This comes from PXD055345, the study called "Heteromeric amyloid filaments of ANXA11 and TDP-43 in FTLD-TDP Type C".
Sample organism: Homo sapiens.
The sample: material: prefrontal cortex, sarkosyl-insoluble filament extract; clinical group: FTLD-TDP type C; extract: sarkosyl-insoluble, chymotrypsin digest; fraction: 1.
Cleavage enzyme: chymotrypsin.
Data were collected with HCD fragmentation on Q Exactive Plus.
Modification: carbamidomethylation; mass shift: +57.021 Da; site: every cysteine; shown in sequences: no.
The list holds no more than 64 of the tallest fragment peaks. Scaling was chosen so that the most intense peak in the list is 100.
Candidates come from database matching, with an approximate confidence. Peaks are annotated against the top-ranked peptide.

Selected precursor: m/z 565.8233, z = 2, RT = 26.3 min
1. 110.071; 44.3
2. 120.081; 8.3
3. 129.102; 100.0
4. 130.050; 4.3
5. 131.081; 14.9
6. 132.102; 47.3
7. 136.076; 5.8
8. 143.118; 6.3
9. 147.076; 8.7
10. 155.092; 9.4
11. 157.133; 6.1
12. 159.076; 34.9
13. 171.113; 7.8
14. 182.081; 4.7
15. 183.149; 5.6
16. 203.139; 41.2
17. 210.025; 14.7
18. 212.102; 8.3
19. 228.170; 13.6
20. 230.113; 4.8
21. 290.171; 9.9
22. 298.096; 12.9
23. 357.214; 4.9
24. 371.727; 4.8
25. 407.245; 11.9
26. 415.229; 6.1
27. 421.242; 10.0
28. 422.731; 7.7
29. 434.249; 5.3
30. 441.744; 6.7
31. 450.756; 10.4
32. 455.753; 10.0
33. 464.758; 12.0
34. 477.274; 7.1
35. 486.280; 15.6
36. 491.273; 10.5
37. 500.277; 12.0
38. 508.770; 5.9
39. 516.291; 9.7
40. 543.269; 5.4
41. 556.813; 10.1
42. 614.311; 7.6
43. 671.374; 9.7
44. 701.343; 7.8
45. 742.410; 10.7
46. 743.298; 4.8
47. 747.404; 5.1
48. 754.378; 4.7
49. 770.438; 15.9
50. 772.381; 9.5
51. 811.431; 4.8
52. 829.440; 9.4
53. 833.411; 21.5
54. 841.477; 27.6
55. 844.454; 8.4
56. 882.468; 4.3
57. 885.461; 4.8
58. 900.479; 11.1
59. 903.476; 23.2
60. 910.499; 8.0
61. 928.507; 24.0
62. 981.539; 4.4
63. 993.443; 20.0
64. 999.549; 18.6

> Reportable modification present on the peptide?
No reportable modification.

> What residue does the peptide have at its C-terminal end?
That is leucine or isoleucine (L/I).

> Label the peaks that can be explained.
| m/z | ion |
|---|---|
| 132.102 | y1 |
| 203.139 | y2 |
| 212.102 | int(ASA-H2O) |
| 228.170 | b2 |
| 230.113 | int(ASA) |
| 290.171 | y3 |
| 421.242 | b8 2+ |
| 455.753 | b9-H2O 2+ |
| 464.758 | b9 2+ |
| 491.273 | b10-H2O 2+ |
| 500.277 | b10 2+ |
| 516.291 | y10 2+ |
| 556.813 | parent-H2O 2+ |
| 671.374 | b6 |
| 770.438 | b7 |
| 841.477 | b8 |
| 885.461 | y9-H2O |
| 903.476 | y9 |
| 910.499 | b9-H2O |
| 928.507 | b9 |
| 981.539 | b10-H2O |
| 999.549 | b10 |

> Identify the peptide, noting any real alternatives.
VKGKEEVASAL
Confidence: 0.99